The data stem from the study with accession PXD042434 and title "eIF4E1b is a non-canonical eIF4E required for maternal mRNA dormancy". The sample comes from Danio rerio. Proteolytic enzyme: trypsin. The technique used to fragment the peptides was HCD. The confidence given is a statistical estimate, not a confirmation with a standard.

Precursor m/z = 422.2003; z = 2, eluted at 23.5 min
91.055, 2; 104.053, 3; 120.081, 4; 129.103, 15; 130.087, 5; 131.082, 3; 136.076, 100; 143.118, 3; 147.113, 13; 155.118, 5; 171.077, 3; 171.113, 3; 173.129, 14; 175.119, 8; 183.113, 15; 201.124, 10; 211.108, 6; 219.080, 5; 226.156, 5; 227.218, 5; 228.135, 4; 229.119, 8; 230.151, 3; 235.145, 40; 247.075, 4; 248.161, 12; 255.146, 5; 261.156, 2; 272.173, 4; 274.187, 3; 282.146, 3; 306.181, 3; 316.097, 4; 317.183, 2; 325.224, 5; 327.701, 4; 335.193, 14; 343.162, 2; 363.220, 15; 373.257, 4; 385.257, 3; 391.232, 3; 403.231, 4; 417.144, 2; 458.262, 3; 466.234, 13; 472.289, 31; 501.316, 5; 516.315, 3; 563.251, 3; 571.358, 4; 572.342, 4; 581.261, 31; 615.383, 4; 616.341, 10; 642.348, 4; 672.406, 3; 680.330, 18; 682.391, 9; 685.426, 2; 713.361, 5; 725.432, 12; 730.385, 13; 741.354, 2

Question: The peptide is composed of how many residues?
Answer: The peptide has 7 residues.

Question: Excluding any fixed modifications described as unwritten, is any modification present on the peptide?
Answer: No reportable modification.

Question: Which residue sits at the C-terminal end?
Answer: K, lysine.

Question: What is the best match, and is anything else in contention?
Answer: YVDMSTK (almost certain, 99%)

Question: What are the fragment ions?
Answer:
* 104.053 = imm(M)
* 129.103 = y1-H2O
* 130.087 = y1-NH3
* 136.076 = imm(Y)
* 147.113 = y1
* 219.080 = MS internal
* 230.151 = y2-H2O
* 235.145 = a2
* 247.075 = DM internal
* 248.161 = y2
* 317.183 = y3-H2O
* 335.193 = y3
* 466.234 = y4
* 563.251 = y5-H2O
* 581.261 = y5
* 680.330 = y6